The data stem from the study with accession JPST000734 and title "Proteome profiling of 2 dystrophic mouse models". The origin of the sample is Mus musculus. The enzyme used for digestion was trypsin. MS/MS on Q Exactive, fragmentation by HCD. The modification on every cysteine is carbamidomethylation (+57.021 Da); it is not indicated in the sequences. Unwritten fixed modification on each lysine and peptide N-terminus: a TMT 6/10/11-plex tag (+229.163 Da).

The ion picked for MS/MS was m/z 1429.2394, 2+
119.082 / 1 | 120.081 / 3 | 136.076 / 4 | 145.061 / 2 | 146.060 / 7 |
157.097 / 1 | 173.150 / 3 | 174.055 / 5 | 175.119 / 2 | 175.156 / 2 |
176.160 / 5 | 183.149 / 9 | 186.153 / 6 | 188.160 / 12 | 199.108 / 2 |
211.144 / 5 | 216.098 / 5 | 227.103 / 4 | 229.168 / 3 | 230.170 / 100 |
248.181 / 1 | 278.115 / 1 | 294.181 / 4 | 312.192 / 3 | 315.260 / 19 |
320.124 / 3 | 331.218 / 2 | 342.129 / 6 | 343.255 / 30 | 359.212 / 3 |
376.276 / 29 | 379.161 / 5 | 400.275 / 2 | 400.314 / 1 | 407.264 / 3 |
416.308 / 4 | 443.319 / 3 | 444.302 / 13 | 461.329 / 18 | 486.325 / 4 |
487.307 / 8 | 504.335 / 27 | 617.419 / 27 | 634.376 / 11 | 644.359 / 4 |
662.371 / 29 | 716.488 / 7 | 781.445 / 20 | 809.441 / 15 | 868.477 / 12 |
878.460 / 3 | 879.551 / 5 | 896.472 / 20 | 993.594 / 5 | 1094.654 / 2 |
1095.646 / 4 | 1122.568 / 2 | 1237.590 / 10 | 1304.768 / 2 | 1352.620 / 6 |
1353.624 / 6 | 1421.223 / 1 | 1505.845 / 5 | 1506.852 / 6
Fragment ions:
- 376.28: y1
- 504.34: y2
- 617.42: y3
- 716.49: y4
- 879.55: y5
- 993.59: y6
- 1304.77: y9
- 1505.85: y12
- 343.26: b1
- 444.30: b2
- 662.37: b3
- 809.44: b4
- 896.47: b5
- 1122.57: b7
- 1237.59: b8
- 1352.62: b9
- 486.33: y2-H2O
- 487.31: y2-NH3
- 644.36: b3-H2O
- 878.46: b5-H2O
- 315.26: a1
- 416.31: a2
- 634.38: a3
- 781.45: a4
- 868.48: a5
- 145.06: internal-GS
- 183.15: internal-PI-CO
- 199.11: internal-PE-CO
- 211.14: internal-PI
- 216.10: internal-TN
- 227.10: internal-PE
- 278.12: internal-NY
- 294.18: internal-PIT-H2O
- 312.19: internal-PIT
- 320.12: internal-TW(diox)
- 342.13: internal-PED
- 379.16: internal-TNY
- 120.08: immonium F
- 136.08: immonium Y
- 230.17: intact tag
- 1353.62: b9+i
- 1506.85: y12+i
Best match: LTW(diox)FSPEDDGGSPITNYVIQK - 0.90
Formula: C124[13C]8H199N27[15N]2O41
Theoretical neutral mass: 2856.4587 Da
Error: +1.9 ppm
Explained intensity: 84%
Bonds covered: 15 of 20
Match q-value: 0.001
Source protein: Titin (Ttn, A2ASS6)
Organism: Mus musculus